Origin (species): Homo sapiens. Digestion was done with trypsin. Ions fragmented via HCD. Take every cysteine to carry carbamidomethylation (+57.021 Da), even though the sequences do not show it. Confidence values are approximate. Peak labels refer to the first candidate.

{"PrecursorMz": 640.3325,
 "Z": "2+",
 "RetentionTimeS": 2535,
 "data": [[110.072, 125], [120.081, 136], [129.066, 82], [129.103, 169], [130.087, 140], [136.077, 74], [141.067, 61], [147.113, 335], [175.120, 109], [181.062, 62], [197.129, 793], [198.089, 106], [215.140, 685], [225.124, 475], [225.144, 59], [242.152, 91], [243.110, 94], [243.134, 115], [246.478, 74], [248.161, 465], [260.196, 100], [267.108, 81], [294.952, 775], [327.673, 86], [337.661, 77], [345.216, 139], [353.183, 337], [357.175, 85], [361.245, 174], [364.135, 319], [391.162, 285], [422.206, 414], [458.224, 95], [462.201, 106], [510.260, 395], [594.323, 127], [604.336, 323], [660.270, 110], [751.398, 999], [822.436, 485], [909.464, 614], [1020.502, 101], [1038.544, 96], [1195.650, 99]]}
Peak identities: 147.113: y1, 248.161: y2, 361.245: y3, 604.336: y5, 751.398: y6, 822.436: y7, 909.464: y8, 243.134: b2, 458.224: b4, 129.103: y1-H2O, 130.087: y1-NH3, 1020.502: y9-NH3, 510.260: y9-H2O++, 225.124: b2-H2O, 353.183: b3-H2O, 215.140: a2, 242.152: int(LQ), 357.175: int(NEI), 391.162: int(FNE), 462.201: int(AFNE), 120.081: imm. F
Putative IDs: {"ELQSAFNEITK": "firm"}
Chemical formula: C56H90N14O20
Precursor error: +3.8 ppm
Organism: Homo sapiens
Observed mass: 1278.650 Da
Residues the ladder does not order: E1-L2, N7-E8